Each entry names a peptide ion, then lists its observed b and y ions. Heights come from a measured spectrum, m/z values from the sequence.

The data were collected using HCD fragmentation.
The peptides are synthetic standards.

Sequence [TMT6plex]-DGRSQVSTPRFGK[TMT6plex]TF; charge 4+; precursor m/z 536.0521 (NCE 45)
166.086 36 y1
267.134 20 y2
279.664 65 b3++
323.180 25 b4++
345.197 100 b1
387.209 45 b5++
402.219 37 b2
436.743 26 b6++
438.576 21 b10+++
480.259 54 b7++
530.783 60 b8++
558.320 10 b3
579.309 16 b9++
580.663 7 y13+++
591.845 14 y8++
599.670 45 y14+++
624.392 14 y3
635.361 92 y9++
645.352 38 b4
657.360 9 b10++
681.413 53 y4
684.896 33 y10++
748.925 8 y11++
759.405 22 b12++
792.441 18 y12++
828.482 36 y5
1060.558 5 b8

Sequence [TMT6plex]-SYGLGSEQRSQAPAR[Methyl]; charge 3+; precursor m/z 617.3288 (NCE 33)
179.116 8 y3++
189.135 30 y1
317.202 6 b1
322.180 2 y6++
357.224 10 y3
400.230 2 y7++
428.262 7 y4
464.260 100 y8++
480.266 4 b2
537.287 7 b3
556.320 6 y5
600.808 6 y11++
604.317 35 b9++
643.352 15 y6
647.833 4 b10++
650.371 9 b4
657.350 3 y12++
685.860 10 y13++
707.393 10 b5
711.862 10 b11++
747.381 17 b12++
767.392 10 y14++
794.425 10 b6
795.907 3 b13++
831.426 33 b14++
923.467 28 b7

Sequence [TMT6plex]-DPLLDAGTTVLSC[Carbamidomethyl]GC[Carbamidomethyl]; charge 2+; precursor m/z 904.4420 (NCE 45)
179.048 60 y1
236.070 47 y2
345.197 100 b1
396.101 10 y3
442.250 21 b2
555.334 80 b3
668.418 38 b4
783.445 100 b5
854.482 23 b6
911.504 21 b7
1012.551 7 b8
1113.599 3 b9

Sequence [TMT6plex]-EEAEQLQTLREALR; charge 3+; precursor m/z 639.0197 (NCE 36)
175.119 100 y1
288.203 5 y2
322.696 2 y5++
359.213 7 b1
359.240 21 y3
379.238 6 y6++
429.761 4 y7++
488.255 34 b2
493.791 4 y8++
550.333 6 y9++
559.292 49 b3
614.362 37 y10++
644.384 2 y5
678.883 5 y11++
688.335 82 b4
714.388 40 b10++
757.468 1 y6
778.910 57 b11++
814.428 55 b12++
816.394 79 b5
870.970 64 b13++
929.478 25 b6
986.574 3 y8
1057.536 8 b7
1099.658 1 y9
1158.584 3 b8
1227.717 1 y10
1556.812 2 b11

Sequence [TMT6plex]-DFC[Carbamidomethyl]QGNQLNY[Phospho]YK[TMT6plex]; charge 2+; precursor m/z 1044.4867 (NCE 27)
345.197 81 b1
376.276 100 y1
492.266 29 b2
539.339 48 y2
652.296 35 b3
780.355 51 b4
782.369 25 y3
837.376 15 b5
896.412 43 y4
951.419 35 b6
1009.496 40 y5
1079.478 27 b7
1192.562 33 b8
1306.605 11 b9
1308.619 36 y8
1549.634 17 b10
1712.698 27 b11
1743.776 23 y11

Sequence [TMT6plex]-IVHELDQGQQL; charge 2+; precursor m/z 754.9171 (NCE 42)
132.102 8 y1
260.160 4 y2
343.254 62 b1
411.258 16 b5++
442.323 100 b2
468.771 52 b6++
532.801 8 b7++
561.311 10 b8++
579.382 50 b3
625.341 1 b9++
708.424 36 b4
821.508 7 b5
936.535 16 b6
1064.594 3 b7
1121.615 2 b8

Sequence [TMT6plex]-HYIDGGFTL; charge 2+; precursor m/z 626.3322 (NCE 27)
132.102 9 y1
233.150 96 y2
367.229 11 b1
379.705 8 b4++
380.218 7 y3
408.216 12 b5++
436.727 100 b6++
510.261 50 b7++
530.292 14 b2
560.785 61 b8++
609.288 2 y6
643.377 26 b3
758.403 23 b4
815.425 10 b5
872.446 64 b6
1019.515 51 b7
1120.562 4 b8

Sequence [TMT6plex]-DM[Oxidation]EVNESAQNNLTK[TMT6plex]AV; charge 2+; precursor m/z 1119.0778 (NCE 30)
345.197 87 b1
492.233 13 b2
546.381 69 y3
621.275 39 b3
647.429 76 y4
720.344 45 b4
760.513 31 y5
834.386 20 b5
874.556 27 y6
963.429 34 b6
988.599 42 y7
1025.020 100 b14++
1050.461 19 b7
1060.538 94 b15++
1116.657 37 y8
1121.498 16 b8
1187.695 28 y9
1249.557 14 b9
1274.727 44 y10
1363.600 4 b10
1403.769 16 y11
1477.643 7 b11
1517.812 37 y12
1590.727 10 b12
1616.880 12 y13
1691.774 4 b13
1745.923 5 y14
1892.958 3 y15